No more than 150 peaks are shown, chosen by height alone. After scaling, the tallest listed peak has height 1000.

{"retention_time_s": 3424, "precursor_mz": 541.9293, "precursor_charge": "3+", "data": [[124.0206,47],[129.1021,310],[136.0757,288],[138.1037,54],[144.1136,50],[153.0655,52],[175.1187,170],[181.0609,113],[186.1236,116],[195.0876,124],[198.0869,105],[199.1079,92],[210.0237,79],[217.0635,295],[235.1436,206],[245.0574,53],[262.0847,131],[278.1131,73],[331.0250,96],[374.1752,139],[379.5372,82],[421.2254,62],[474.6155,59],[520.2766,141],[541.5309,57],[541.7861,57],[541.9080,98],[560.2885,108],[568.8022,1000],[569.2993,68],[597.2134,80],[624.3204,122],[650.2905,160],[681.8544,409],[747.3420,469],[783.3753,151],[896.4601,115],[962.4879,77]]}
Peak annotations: y1 at 175.1187, y7(2+) at 421.2254, y9(2+) at 520.2766, y10(2+) at 568.8022, y12(2+) at 681.8544, b2 at 262.0847, y10-17(2+) at 560.2885, y11-18(2+) at 624.3204, b2-64 at 198.0869, b2-17 at 245.0574, y10(2+) 13C at 569.2993
Suggested sequence: M[Oxidation]NPEPPTPGMPQRR, 0.90
Modified residues: oxidation on M1
Chemical formula: C67H110N22O21S2
Calculated monoisotopic mass: 1622.7657 Da
Precursor mass error: +0.2 ppm
Intensity explained: 40%
Observed mass: 1622.766 Da
Residues the ladder does not order: M1-N2, P3-E4, P6-T7, P8-R13

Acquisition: Species listed for the study: Leishmania tarentolae and Trypanosoma cruzi cruzi. The digesting enzyme was trypsin. For these measurements the instrument was Q Exactive.